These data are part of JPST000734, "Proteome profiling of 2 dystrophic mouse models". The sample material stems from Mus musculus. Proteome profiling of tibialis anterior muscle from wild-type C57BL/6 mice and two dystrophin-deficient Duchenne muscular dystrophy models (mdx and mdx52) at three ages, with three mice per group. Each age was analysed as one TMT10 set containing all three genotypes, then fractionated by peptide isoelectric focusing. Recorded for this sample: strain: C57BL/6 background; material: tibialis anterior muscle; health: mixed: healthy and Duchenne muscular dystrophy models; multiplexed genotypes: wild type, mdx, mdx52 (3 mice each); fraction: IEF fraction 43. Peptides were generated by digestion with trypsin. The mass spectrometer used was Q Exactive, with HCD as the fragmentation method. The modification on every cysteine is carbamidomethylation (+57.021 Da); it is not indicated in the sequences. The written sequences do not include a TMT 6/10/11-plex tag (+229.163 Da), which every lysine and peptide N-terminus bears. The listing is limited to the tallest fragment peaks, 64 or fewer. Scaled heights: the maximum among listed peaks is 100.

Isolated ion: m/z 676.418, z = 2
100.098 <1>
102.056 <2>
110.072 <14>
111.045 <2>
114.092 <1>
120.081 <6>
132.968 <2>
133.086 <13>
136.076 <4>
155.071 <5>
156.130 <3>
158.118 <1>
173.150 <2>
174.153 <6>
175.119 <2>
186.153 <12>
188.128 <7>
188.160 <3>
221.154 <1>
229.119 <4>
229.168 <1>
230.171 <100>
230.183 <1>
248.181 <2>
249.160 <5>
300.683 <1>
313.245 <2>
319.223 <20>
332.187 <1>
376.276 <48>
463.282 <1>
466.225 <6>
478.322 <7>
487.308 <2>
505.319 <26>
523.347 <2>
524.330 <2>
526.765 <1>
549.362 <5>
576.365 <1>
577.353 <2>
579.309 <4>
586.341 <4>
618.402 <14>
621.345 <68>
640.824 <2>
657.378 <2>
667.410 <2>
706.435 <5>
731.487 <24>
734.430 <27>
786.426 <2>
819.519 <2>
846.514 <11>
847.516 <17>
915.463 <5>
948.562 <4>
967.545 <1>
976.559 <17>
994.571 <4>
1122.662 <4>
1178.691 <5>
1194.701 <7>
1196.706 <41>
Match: LYDILEK (98%)
Modifications: only the fixed ones
Bonds covered: 5 of 6
Protein's organism: Mus musculus
Identified fragments: 102.06 imm(E), 136.08 imm(Y), 229.12 int. DI, 230.17 whole tag, 376.28 y1, 478.32 a2, 487.31 y2-H2O, 505.32 y2, 618.40 y3, 621.35 b3, 667.41 prec-H2O²⁺, 706.44 a4, 731.49 y4, 734.43 b4, 819.52 a5, 846.51 y5, 847.52 b5, 948.56 a6, 976.56 b6